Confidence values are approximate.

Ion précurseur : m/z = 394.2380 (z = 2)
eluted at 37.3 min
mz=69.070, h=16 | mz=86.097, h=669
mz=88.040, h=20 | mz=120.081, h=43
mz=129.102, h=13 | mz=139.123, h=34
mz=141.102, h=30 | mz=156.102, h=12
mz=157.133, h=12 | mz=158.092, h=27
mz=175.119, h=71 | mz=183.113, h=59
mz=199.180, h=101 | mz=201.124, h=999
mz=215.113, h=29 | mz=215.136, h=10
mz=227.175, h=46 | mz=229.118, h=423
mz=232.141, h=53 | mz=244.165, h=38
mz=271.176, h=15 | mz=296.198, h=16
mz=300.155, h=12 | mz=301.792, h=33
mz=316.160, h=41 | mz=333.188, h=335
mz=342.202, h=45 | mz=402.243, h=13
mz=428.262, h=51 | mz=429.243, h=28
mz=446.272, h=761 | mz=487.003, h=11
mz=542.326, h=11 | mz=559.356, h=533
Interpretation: DLILTGR 99%
Calculated monoisotopic mass: 786.4600 Da | Share of listed intensity explained: 92% | Protein match: Uncharacterized protein (SMACR_05937, A0A8S8ZE80) | Location: 222-228 | Protein's organism: Sordaria macrospora
Fragment ions: 86.097 is imm. L/I; 88.040 is a1; 158.092 is y1-NH3; 175.119 is y1; 199.180 is internal-LI-CO; 201.124 is a2; 215.113 is y2-NH3; 227.175 is internal-LI; 229.118 is b2; 232.141 is y2; 271.176 is y5-H2O^2; 316.160 is y3-NH3; 333.188 is y3; 342.202 is b3; 428.262 is y4-H2O; 429.243 is y4-NH3; 446.272 is y4; 542.326 is y5-NH3; 559.356 is y5

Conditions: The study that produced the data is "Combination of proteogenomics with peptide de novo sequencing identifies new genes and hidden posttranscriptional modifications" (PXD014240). This sample is of Sordaria macrospora origin. Sample conditions: strain: R19027 (wild type); genotype: wild type; genome: PRJNA391581; material: mycelium; time: 7 days; medium: BMM liquid medium; method: trypsin digestion, pH 8. The enzyme used for digestion was trypsin.